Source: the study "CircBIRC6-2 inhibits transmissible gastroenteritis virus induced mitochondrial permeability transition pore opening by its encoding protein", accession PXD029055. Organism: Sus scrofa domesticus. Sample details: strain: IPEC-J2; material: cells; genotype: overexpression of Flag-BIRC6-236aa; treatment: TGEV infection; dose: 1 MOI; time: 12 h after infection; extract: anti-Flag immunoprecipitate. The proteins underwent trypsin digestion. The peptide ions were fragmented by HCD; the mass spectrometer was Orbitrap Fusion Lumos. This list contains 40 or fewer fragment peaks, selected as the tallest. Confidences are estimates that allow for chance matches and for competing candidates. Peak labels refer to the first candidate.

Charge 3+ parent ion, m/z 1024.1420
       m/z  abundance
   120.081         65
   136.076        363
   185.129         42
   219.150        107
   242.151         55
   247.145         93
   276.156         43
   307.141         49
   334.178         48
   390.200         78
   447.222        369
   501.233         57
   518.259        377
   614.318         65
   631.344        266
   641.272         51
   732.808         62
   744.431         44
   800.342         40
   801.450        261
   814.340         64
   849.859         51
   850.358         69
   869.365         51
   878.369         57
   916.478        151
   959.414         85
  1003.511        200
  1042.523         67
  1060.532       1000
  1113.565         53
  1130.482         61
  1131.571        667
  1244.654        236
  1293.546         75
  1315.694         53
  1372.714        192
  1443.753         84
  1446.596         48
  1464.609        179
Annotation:
- 276.16: y2
- 390.20: y3
- 447.22: y4
- 518.26: y5
- 631.34: y6
- 744.43: y7
- 801.45: y8
- 916.48: y9
- 1003.51: y10
- 1060.53: y11
- 1131.57: y12
- 1244.65: y13
- 1315.69: y14
- 1372.71: y15
- 1443.75: y16
- 247.15: b2
- 334.18: b3
- 959.41: b10
- 1130.48: b13
- 1293.55: b14
- 1464.61: b17
- 501.23: y5-NH3
- 614.32: y6-NH3
- 1042.52: y11-H2O
- 1113.57: y12-H2O
- 1446.60: b17-H2O
- 219.15: a2
- 185.13: internal AL
- 242.15: internal GAL
- 120.08: Imm-F
- 136.08: Imm-Y
Proposed sequence: FVSSSSSGGYGGGYGGGYAGALAGSDGLLAGNEK
Estimated confidence: almost certain, 99%
Other contenders: none
Molecular formula: C132H196N36O49; Calculated monoisotopic mass: 3069.3952 Da; Share of listed intensity explained: 92%; Backbone bonds with an ion: 21 of 33; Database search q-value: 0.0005